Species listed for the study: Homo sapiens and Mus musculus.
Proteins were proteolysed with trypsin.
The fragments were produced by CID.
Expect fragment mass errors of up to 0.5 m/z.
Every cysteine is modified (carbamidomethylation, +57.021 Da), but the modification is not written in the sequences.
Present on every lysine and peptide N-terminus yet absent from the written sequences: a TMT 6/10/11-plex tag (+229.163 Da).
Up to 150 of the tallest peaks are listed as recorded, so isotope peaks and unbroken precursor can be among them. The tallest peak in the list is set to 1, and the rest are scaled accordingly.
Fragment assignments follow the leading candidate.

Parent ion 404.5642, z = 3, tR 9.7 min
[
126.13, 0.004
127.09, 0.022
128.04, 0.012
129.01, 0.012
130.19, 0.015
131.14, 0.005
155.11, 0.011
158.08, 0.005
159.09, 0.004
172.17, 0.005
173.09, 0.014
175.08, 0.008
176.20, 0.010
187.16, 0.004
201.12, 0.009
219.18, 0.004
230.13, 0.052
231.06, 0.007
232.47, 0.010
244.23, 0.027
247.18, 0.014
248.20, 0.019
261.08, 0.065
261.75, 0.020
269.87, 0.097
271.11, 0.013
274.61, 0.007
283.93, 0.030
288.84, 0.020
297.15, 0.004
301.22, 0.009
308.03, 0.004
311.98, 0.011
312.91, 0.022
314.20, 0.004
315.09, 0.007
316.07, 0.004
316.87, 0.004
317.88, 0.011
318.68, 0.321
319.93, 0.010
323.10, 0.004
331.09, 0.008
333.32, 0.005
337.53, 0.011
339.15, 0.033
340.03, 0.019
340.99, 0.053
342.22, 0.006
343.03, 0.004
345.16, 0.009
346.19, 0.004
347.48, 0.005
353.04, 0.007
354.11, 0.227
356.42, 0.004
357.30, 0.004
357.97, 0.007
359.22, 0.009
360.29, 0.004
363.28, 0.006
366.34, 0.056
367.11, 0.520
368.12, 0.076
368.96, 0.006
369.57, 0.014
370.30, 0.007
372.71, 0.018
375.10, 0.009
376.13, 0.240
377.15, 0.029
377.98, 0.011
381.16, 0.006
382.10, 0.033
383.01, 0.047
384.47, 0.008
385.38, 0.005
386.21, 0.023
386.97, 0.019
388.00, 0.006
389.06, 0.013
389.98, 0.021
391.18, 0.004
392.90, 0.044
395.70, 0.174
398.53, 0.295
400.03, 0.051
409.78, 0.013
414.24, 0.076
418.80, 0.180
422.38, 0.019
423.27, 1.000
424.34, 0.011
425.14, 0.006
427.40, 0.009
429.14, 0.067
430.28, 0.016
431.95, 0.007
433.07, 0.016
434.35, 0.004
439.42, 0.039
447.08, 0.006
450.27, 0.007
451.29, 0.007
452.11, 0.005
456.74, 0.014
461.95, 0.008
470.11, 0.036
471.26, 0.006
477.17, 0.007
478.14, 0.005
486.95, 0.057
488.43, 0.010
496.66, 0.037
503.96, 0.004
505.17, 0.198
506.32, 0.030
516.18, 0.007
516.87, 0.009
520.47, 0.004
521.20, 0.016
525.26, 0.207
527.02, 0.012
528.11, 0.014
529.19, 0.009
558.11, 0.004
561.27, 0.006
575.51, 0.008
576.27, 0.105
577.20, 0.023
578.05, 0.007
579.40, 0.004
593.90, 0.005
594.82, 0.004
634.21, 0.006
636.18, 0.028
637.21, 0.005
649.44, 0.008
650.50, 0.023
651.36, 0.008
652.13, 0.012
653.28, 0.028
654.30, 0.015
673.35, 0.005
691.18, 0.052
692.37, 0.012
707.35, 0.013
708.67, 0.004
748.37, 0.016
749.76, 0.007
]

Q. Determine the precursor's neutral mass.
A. 1210.671 Da, the result of (m/z minus 1.00728) times 3.

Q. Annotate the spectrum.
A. 423.27 y6 2+ | 367.11 b1 | 318.68 b4 2+ | 398.53 p-H2O 3+ | 376.13 y1 | 354.11 b5 2+ | 505.17 y2 | 418.80 b6 2+ | 576.27 y3 | 368.12 b1 isotope | 261.08 b3 2+ | 691.18 y4 | 339.15 a1 | 506.32 y2 isotope | 377.15 y1 isotope | 636.18 b4 | 577.20 y3 isotope | 692.37 y4 isotope | 637.21 b4 isotope

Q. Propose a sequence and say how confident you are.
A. HPGDAEK [very strong, 99%]

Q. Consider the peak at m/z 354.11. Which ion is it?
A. For m/z 354.11, the assignment is b5 2+: the first 5 residues (HPGDA), charge 2+.